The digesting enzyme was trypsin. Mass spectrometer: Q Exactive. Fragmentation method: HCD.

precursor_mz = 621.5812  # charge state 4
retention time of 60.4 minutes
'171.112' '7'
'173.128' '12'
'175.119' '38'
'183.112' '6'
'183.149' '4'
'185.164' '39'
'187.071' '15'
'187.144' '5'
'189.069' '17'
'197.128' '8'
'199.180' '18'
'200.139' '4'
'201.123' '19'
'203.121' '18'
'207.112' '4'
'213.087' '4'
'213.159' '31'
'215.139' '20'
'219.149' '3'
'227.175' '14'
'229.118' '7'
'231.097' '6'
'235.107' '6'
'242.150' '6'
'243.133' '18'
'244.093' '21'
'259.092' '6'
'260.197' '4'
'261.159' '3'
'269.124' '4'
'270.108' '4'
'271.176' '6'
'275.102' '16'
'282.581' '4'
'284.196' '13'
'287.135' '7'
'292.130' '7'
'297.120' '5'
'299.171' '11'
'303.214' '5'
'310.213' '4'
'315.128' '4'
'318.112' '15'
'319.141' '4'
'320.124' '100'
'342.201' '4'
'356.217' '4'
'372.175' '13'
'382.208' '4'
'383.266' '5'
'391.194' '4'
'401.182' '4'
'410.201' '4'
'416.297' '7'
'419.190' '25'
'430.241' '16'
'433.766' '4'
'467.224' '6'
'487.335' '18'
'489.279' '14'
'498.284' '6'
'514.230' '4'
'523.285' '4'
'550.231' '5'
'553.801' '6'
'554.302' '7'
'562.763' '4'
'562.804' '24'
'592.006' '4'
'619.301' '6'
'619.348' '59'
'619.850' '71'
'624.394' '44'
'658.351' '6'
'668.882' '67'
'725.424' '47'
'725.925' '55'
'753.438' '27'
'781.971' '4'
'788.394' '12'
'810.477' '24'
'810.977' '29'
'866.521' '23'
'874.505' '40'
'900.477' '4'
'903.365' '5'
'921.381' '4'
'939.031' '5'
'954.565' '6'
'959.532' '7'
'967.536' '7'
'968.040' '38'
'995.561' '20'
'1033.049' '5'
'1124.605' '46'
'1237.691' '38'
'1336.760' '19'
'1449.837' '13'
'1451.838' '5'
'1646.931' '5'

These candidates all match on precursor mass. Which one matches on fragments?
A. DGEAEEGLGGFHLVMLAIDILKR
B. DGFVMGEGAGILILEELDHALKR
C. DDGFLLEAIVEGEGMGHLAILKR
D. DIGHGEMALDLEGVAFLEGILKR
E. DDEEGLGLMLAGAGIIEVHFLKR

Answer: B (DGFVMGEGAGILILEELDHALKR).

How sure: almost certain, 99%
Annotated peaks: 175.12 = y1, 200.14 = y3-17^2, 242.15 = AGI internal, 244.09 = GEG internal, 284.20 = GIL internal, 292.13 = a3, 299.17 = GAGI internal, 303.21 = y2, 315.13 = GEGA internal, 318.11 = MGE internal, 320.12 = b3, 356.22 = ILE internal, 372.18 = LEE internal, 391.19 = a4, 401.18 = b4-18, 416.30 = y3, 419.19 = b4, 487.34 = y4, 550.23 = b5, 624.39 = y5, 668.88 = y11^2, 725.42 = y12^2, 725.93 = y12^2+i, 781.97 = y13^2, 810.48 = y14^2, 810.98 = y14^2+i, 874.51 = y16^2, 903.37 = b10-18, 921.38 = b10, 939.03 = y17^2, 967.54 = y18^2, 1033.05 = y19^2, 1336.76 = y11, 1449.84 = y12